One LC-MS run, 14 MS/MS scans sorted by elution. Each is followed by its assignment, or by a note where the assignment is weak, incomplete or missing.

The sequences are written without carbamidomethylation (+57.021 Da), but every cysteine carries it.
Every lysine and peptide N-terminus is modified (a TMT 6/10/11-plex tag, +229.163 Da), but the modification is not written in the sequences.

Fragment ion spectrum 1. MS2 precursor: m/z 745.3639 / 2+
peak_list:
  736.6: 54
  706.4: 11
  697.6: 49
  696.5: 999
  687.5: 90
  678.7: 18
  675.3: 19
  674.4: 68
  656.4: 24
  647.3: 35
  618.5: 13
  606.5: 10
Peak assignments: 696.5 = precursor-H3PO4 2+; 647.3 = a4
Best hit: TTSRES(+79.97)SLSGR
Estimated confidence: very low
Could also be: TTSRESS(+79.97)LSGR - very low; TTSRESSLS(+79.97)GR - very low; TTS(+79.97)RESSLSGR - very low
Same sequence; the site is what is uncertain.

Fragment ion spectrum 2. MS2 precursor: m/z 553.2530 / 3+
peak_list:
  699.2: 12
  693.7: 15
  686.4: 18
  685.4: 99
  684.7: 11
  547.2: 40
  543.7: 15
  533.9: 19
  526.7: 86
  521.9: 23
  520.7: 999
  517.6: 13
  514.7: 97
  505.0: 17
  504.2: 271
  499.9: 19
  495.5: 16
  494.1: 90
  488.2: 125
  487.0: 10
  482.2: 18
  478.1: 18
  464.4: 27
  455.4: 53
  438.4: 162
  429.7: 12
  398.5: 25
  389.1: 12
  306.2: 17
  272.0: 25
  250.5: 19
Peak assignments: 520.7 = precursor-H3PO4 3+; 438.4 = b5-H3PO4 2+; 685.4 = y5; 526.7 = b6-H2O 2+; 547.2 = precursor-H2O 3+; 272.0 = b2 2+; 686.4 = y5 isotope
Best hit: RRS(+79.97)PS(+79.97)PYYSR
Estimated confidence: high
Calculated mass: 1656.7378 Da; Bonds covered: 2 of 9

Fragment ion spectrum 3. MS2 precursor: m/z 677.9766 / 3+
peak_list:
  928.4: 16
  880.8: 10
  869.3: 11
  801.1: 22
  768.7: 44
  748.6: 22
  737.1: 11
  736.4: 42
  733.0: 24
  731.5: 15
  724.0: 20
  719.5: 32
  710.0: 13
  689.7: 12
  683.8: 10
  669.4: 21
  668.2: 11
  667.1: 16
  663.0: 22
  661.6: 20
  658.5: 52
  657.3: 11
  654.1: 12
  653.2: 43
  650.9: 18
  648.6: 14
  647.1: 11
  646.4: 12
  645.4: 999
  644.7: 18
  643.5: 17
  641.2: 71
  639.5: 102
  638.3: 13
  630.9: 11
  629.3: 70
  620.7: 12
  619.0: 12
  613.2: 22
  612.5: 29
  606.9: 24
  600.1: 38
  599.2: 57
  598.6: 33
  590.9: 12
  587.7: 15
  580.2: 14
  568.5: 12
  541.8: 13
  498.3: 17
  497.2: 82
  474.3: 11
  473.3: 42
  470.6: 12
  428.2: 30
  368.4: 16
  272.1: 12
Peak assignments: 645.4 = precursor-H3PO4 3+; 639.5 = y6; 497.2 = y4; 473.3 = b2; 733.0 = b11 2+; 498.3 = y4 isotope; 474.3 = b2 isotope
Best hit: ENPPS(+79.97)PPTS(+79.97)PAAPQPR
Estimated confidence: moderate
Could also be: ENPPSPPT(+79.97)S(+79.97)PAAPQPR - very low; ENPPS(+79.97)PPT(+79.97)SPAAPQPR - very low
Same sequence; the site is what is uncertain.

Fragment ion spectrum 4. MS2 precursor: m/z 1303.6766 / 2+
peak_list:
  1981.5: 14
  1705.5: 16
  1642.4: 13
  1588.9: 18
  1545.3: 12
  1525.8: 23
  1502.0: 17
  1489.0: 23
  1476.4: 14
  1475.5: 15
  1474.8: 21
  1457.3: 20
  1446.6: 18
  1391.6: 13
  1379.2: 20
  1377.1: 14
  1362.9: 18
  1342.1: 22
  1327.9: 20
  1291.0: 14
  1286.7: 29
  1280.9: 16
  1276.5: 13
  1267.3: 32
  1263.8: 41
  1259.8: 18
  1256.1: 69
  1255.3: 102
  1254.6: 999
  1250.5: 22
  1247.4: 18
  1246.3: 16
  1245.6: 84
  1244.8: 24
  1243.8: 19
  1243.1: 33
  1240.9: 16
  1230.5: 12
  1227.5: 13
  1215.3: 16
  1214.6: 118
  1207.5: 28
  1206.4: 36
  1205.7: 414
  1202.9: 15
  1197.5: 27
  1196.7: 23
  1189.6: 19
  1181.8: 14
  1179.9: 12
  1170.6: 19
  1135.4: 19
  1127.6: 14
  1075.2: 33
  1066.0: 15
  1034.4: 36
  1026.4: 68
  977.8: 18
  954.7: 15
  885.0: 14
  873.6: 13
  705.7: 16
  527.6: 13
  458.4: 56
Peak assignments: 1254.6 = precursor-H3PO4 2+; 1026.4 = y14-H3PO4 2+; 458.4 = b2; 1034.4 = b7-H3PO4; 1075.2 = y14 2+; 1474.8 = y9
Best hit: LDS(+79.97)PSRS(+79.97)PSKVEVTEK
Estimated confidence: low
Could also be: LDS(+79.97)PS(+79.97)RSPSKVEVTEK - very low; LDSPS(+79.97)RS(+79.97)PSKVEVTEK - very low; LDS(+79.97)PSRSPS(+79.97)KVEVTEK - very low
Same sequence; the site is what is uncertain.

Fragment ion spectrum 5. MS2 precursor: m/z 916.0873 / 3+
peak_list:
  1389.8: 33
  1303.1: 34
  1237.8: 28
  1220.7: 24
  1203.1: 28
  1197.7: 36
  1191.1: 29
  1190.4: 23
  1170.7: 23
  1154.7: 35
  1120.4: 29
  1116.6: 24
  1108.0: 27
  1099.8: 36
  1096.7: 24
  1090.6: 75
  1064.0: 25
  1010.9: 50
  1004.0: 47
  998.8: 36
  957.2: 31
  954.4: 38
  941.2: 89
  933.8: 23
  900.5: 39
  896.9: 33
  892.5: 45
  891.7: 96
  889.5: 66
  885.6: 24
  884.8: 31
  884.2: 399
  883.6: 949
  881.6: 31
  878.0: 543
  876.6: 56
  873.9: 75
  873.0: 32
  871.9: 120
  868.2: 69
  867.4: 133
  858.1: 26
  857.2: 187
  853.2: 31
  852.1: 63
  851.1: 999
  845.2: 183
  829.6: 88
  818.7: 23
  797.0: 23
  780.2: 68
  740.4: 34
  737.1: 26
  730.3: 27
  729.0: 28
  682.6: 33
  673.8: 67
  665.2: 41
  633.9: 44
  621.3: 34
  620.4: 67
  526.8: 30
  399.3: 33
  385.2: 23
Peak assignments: 883.6 = precursor-H3PO4 3+; 857.2 = b13 2+; 620.4 = y6; 1004.0 = y18-H3PO4 2+; 633.9 = b10-H3PO4 2+; 1197.7 = b9; 621.3 = y6 isotope; 682.6 = b11-H3PO4 2+; 1237.8 = b21-H3PO4 2+; 1064.0 = b16 2+
Best hit: ILVSSSRPQS(+79.97)PDHMS(+79.97)DASISSR
Estimated confidence: low
Could also be: ILVSSS(+79.97)RPQSPDHMS(+79.97)DASISSR - very low; ILVSS(+79.97)SRPQSPDHMS(+79.97)DASISSR - very low; ILVS(+79.97)SSRPQSPDHMS(+79.97)DASISSR - very low
Same sequence; the site is what is uncertain.

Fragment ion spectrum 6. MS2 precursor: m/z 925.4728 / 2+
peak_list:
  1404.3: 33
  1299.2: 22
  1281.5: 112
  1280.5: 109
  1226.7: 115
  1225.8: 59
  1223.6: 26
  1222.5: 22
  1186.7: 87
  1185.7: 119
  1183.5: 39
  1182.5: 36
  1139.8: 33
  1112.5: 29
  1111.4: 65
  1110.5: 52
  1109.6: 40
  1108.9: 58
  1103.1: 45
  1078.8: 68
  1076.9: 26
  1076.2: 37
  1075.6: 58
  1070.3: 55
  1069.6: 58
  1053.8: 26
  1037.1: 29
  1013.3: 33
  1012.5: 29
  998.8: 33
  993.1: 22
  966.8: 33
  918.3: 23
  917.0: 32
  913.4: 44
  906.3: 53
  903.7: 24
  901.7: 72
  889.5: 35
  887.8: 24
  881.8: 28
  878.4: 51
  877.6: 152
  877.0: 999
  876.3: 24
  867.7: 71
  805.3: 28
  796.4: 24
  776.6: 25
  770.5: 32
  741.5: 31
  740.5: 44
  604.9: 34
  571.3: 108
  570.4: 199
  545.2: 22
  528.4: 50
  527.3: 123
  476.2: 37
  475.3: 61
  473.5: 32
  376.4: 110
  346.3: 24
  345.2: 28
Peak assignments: 877.0 = precursor-H3PO4 2+; 570.4 = y3; 527.3 = b3-H3PO4; 376.4 = y1; 1280.5 = b10; 1225.8 = y10; 1110.5 = b8; 528.4 = b3-H3PO4 isotope; 740.5 = y5; 1182.5 = b10-H3PO4; 473.5 = y2; 1012.5 = b8-H3PO4; 345.2 = b1
Best hit: DLS(+79.97)PSEGDVAPPK
Estimated confidence: high
Could also be: DLSPS(+79.97)EGDVAPPK - very low
Same sequence; the site is what is uncertain.
Calculated mass: 1848.9276 Da; Bonds covered: 6 of 12

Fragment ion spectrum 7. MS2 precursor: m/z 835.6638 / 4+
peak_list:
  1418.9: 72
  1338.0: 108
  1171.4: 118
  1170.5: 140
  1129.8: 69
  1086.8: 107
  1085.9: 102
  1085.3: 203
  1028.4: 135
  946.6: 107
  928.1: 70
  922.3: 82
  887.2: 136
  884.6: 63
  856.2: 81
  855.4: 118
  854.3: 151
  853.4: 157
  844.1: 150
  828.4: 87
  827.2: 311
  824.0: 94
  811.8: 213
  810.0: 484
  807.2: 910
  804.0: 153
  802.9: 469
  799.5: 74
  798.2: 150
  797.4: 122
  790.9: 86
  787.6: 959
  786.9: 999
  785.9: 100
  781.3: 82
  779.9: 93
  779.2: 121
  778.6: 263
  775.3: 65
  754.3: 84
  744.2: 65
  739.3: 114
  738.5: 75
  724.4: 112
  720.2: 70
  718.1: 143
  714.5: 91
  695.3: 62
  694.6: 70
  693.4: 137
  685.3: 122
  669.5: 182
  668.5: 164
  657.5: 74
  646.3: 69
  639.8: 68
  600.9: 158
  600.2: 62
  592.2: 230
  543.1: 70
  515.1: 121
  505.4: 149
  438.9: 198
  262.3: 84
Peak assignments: 438.9 = b4 2+; 668.5 = y5; 505.4 = y4; 1170.5 = y10; 887.2 = b13 2+; 1171.4 = y10 isotope; 739.3 = y6; 1086.8 = b6; 1085.9 = b16 2+; 779.9 = b11 2+; 262.3 = y2; 775.3 = y13-H2O 2+; 744.2 = b10 2+
Best hit: TTSKPLISVTAQSS(+79.97)TESTQDAYQDSR
Estimated confidence: low
Could also be: TTSKPLISVTAQSST(+79.97)ESTQDAYQDSR - very low; TTSKPLISVTAQS(+79.97)STESTQDAYQDSR - very low; TTSKPLISVTAQSSTES(+79.97)TQDAYQDSR - very low
Same sequence; the site is what is uncertain.

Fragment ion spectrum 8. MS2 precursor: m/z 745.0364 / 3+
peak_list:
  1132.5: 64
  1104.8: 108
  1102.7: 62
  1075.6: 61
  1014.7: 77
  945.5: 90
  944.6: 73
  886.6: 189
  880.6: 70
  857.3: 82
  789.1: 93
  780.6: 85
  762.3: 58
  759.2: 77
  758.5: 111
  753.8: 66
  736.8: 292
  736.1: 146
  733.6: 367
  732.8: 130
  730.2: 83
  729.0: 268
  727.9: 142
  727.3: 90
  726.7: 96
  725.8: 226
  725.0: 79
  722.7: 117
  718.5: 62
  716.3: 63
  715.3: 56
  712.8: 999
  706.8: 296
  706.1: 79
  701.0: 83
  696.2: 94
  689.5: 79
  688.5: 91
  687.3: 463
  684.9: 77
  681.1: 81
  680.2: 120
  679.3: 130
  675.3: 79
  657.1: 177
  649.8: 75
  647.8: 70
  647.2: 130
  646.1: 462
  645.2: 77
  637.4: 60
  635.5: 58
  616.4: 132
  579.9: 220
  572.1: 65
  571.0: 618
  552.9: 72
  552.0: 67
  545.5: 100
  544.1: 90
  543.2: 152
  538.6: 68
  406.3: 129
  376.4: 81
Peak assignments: 712.8 = precursor-H3PO4 3+; 571.0 = b10-H2O 2+; 687.3 = b5; 579.9 = b10 2+; 886.6 = b7; 657.1 = y3; 543.2 = y2; 616.4 = b4; 758.5 = b6; 545.5 = b3; 789.1 = b14 2+; 688.5 = b5 isotope; 727.3 = y4-NH3; 857.3 = y5; 376.4 = y1; 725.0 = y12-H3PO4 2+; 1014.7 = b8; 944.6 = y6; 880.6 = b16-H3PO4 2+; 1132.5 = y8; 1075.6 = y7
Best hit: SDIAAAQQSGMSLSNS(+79.97)K
Estimated confidence: very high
Calculated mass: 2232.0863 Da; Bonds covered: 13 of 16

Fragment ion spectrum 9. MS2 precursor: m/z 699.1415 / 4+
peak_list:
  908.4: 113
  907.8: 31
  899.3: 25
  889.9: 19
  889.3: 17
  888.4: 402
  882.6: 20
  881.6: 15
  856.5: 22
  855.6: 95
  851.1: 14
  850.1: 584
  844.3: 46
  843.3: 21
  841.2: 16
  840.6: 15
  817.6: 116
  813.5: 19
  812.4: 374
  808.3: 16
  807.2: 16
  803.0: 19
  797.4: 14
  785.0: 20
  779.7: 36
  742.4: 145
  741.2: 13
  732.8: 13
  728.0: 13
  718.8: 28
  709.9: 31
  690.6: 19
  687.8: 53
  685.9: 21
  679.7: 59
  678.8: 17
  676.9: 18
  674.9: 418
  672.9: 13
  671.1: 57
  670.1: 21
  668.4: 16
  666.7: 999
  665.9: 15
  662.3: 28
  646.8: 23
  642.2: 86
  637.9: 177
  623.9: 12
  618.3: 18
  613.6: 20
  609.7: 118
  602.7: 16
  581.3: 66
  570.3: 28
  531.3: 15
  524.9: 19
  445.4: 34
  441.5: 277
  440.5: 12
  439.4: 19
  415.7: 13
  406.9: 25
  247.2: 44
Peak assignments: 850.1 = b20 3+; 674.9 = precursor-H3PO4 4+; 888.4 = b21 3+; 812.4 = b4 or b19 3+; 441.5 = b5-H3PO4 2+; 637.9 = y12-H2O 2+; 742.4 = b17 3+ or b10-H2O 2+; 609.7 = b13 3+; 817.6 = b20-H3PO4 3+; 908.4 = y17 2+; 855.6 = b21-H3PO4 3+; 247.2 = y2; 570.3 = y5; 406.9 = b4 2+; 646.8 = y12 2+
Best hit: KGPAS(+79.97)PTRPAAPRPTEAPLLDL
Estimated confidence: moderate
Could also be: KGPASPTRPAAPRPT(+79.97)EAPLLDL - very low; KGPASPT(+79.97)RPAAPRPTEAPLLDL - very low
Same sequence; the site is what is uncertain.

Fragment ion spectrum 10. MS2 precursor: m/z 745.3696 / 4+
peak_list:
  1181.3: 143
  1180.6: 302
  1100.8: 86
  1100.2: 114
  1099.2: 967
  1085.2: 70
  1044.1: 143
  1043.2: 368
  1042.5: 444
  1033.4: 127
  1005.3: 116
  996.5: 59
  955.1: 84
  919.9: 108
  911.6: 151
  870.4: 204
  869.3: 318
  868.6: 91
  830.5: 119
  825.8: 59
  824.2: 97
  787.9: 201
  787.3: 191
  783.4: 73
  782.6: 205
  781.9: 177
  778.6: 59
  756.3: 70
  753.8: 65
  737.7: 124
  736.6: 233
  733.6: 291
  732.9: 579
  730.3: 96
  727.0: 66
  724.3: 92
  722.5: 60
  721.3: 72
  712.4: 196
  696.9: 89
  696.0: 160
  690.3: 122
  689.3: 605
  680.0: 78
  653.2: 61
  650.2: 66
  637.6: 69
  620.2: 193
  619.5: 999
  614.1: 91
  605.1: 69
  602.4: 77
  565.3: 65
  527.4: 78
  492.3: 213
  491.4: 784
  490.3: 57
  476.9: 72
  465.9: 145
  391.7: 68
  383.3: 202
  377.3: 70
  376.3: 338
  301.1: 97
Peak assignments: 619.5 = y3; 1099.2 = b18 2+; 491.4 = y2; 1042.5 = b17 2+; 376.3 = y1; 869.3 = b13 2+; 1180.6 = b19 2+; 492.3 = y2 isotope; 782.6 = y4; 465.9 = b6 2+; 1005.3 = b16-H2O 2+; 919.9 = b14 2+; 527.4 = y7 2+; 602.4 = y3-NH3; 476.9 = y6 2+; 377.3 = y1 isotope; 391.7 = y4 2+
Best hit: QGFPDRES(+79.97)PVSDLTSTGLYQDK
Estimated confidence: moderate
Could also be: QGFPDRESPVS(+79.97)DLTSTGLYQDK - very low
Same sequence; the site is what is uncertain.

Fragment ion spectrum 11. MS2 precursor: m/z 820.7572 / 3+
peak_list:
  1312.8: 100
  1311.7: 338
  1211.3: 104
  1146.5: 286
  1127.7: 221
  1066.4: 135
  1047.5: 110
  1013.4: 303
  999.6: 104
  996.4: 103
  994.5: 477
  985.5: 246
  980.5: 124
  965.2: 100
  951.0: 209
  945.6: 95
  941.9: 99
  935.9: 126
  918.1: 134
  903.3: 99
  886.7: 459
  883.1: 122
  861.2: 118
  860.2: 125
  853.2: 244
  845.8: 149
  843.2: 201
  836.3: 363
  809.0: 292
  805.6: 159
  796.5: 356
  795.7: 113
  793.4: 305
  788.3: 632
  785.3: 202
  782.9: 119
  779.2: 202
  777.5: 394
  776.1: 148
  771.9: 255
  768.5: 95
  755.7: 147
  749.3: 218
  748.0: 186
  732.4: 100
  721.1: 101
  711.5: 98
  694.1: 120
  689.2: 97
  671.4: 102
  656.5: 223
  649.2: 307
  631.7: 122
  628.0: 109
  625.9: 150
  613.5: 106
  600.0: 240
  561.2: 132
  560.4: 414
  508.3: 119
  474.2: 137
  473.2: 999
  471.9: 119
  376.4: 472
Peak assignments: 473.2 = y2; 994.5 = b17 2+; 376.4 = y1; 886.7 = b15 2+; 560.4 = y3; 777.5 = b13 2+; 836.3 = y5; 1311.7 = b10; 1013.4 = b7; 985.5 = b17-H2O 2+ or a7; 600.0 = b9 2+; 656.5 = b10 2+; 1127.7 = b8; 951.0 = b16 2+; 474.2 = y2 isotope; 561.2 = y3 isotope; 631.7 = y10 2+; 671.4 = y4-H2O; 732.4 = b4; 1312.8 = b10 isotope; 711.5 = b11-H2O 2+; 689.2 = y4; 768.5 = b13-H2O 2+
Best hit: TY(+79.97)SAPAINAIQGGAFESPK
Estimated confidence: high
Could also be: TYS(+79.97)APAINAIQGGAFESPK - very low
Same sequence; the site is what is uncertain.
Calculated mass: 2459.2503 Da; Bonds covered: 11 of 18

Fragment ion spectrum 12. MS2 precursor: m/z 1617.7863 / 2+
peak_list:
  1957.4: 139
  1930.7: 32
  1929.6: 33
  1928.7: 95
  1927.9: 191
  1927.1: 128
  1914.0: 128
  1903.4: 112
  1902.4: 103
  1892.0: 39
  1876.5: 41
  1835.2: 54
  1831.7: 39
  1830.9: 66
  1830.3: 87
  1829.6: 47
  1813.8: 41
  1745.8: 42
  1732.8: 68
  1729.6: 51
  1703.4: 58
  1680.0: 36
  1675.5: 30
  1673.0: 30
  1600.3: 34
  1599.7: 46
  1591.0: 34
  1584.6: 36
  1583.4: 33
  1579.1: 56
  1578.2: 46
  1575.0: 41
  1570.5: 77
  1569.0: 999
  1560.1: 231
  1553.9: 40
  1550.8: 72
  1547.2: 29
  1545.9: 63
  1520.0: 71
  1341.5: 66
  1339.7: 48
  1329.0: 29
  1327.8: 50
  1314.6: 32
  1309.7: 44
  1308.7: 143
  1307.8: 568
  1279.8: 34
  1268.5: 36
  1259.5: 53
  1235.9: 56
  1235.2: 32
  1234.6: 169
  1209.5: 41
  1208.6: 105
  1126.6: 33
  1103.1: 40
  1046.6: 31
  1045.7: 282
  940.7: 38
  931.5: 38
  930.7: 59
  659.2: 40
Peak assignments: 1569.0 = precursor-H3PO4 2+; 1307.8 = b10; 1045.7 = b8; 1927.9 = y16; 1234.6 = y9; 1308.7 = b10 isotope; 1208.6 = b9; 1928.7 = y16 isotope; 1732.8 = y15-H3PO4; 1830.9 = y15; 1545.9 = b13-NH3; 930.7 = b7; 1575.0 = y13-H3PO4; 1209.5 = b9 isotope; 1279.8 = a10; 1673.0 = y13
Best hit: TEATQGLDYVPSAGTIS(+79.97)PTSSLEEDK
Estimated confidence: low
Could also be: TEATQGLDYVPSAGT(+79.97)ISPTSSLEEDK - very low; TEATQGLDYVPSAGTISPTSS(+79.97)LEEDK - very low; TEATQGLDYVPS(+79.97)AGTISPTSSLEEDK - very low
Same sequence; the site is what is uncertain.

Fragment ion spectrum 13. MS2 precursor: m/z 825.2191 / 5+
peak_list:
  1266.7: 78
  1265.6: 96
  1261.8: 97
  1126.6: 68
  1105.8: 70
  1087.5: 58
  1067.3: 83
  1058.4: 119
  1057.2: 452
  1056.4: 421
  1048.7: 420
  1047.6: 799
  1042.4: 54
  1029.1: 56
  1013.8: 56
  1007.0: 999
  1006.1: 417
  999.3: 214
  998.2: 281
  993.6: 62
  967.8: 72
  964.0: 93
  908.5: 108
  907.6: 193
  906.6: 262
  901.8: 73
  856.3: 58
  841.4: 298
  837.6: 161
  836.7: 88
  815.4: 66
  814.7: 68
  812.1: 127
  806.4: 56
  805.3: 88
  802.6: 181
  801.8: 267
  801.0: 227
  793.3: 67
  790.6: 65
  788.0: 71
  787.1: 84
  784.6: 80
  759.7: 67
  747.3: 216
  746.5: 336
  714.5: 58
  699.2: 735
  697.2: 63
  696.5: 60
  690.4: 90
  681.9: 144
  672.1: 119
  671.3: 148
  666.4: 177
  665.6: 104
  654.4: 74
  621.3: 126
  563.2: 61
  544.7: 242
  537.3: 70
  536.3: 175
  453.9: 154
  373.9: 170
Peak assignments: 1007.0 = b17 2+; 1047.6 = b18-H2O 2+; 1006.1 = y16 2+; 746.5 = y4; 998.2 = b17-H2O 2+; 801.8 = y12 2+; 906.6 = y5; 907.6 = y5 isotope; 536.3 = y2; 373.9 = y4 2+; 453.9 = y5 2+; 690.4 = b12-H3PO4 2+; 784.6 = b14-H3PO4 2+; 537.3 = y2 isotope; 696.5 = y10 2+
Best hit: SPSVS(+79.97)PDRGSTPTSPYSVPQIAPLPSSTLCPICK
Estimated confidence: very low
Could also be: S(+79.97)PSVSPDRGSTPTSPYSVPQIAPLPSSTLCPICK - very low; SPSVSPDRGSTPTS(+79.97)PYSVPQIAPLPSSTLCPICK - very low; SPSVSPDRGSTPTSPY(+79.97)SVPQIAPLPSSTLCPICK - very low
Same sequence; the site is what is uncertain.

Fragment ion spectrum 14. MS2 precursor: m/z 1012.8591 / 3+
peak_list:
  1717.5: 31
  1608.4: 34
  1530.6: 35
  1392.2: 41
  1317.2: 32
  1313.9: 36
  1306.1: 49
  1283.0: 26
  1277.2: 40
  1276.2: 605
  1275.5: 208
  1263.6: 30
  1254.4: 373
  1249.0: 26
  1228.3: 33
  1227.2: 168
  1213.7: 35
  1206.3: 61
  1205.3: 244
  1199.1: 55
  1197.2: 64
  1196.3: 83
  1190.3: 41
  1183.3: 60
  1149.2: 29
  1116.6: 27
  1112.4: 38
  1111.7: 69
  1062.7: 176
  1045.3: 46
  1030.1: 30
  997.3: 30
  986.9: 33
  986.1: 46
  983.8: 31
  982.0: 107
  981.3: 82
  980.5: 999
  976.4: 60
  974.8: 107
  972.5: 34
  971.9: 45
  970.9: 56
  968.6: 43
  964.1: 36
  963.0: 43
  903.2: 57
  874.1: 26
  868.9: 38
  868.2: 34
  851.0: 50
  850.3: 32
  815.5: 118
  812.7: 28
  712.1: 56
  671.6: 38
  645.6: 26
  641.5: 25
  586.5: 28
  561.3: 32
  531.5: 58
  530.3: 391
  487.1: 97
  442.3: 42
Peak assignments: 980.5 = precursor-H3PO4 3+; 530.3 = y3; 1254.4 = b20 2+; 1205.3 = b20-H3PO4 2+; 1062.7 = b17-H3PO4 2+; 815.5 = y6; 1196.3 = b19 2+; 1111.7 = b17 2+; 531.5 = y3 isotope; 986.1 = y16-H3PO4 2+; 968.6 = b7; 442.3 = b2; 1213.7 = b9; 1116.6 = y8
Best hit: VLTPTQVMNRPSS(+79.97)ISWDGLDPGK
Estimated confidence: low
Could also be: VLTPTQVMNRPSSIS(+79.97)WDGLDPGK - very low; VLTPTQVMNRPS(+79.97)SISWDGLDPGK - very low
Same sequence; the site is what is uncertain.

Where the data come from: Organism(s): Mus musculus. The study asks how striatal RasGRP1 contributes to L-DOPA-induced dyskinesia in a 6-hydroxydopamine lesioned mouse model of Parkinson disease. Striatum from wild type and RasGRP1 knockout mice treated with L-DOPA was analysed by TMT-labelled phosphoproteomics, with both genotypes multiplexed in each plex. The digestion used trypsin. For these measurements the instrument was Orbitrap Fusion and fragmentation was done by CID. Fragment tolerance: 0.5 m/z.